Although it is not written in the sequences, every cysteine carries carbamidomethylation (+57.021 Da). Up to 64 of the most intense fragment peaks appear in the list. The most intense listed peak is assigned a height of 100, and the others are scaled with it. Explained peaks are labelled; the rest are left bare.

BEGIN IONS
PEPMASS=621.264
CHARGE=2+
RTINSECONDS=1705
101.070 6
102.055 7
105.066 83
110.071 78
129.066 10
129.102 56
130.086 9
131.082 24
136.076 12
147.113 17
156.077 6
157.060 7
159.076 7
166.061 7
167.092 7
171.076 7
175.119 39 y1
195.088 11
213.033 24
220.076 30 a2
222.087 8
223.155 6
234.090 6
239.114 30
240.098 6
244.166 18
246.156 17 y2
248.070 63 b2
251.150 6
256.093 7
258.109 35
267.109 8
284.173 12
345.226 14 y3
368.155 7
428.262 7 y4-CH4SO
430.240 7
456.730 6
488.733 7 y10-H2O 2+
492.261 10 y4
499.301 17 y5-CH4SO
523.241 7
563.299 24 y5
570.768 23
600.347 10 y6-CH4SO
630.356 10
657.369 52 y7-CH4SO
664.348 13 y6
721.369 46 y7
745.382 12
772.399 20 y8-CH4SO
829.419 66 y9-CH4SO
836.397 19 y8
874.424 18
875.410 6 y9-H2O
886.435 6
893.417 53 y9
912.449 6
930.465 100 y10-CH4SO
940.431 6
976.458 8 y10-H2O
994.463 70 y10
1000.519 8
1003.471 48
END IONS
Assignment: SCTGDGTAM(+15.99)VAR, 0.99
Modified residues: oxidation on M9 | Calculated mass: 1240.5176 Da | Share of listed intensity explained: 50% | Bonds covered: 10 of 11 | Order not shown by the fragments: S1-C2

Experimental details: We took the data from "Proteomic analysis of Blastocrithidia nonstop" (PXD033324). The sample: organism: Blastocrithidia nonstop; strain: p57; material: cells; extract: tryptic peptides (FASP). Proteins were cut into peptides with trypsin. Instrument: LTQ Orbitrap Elite (fragmentation by HCD).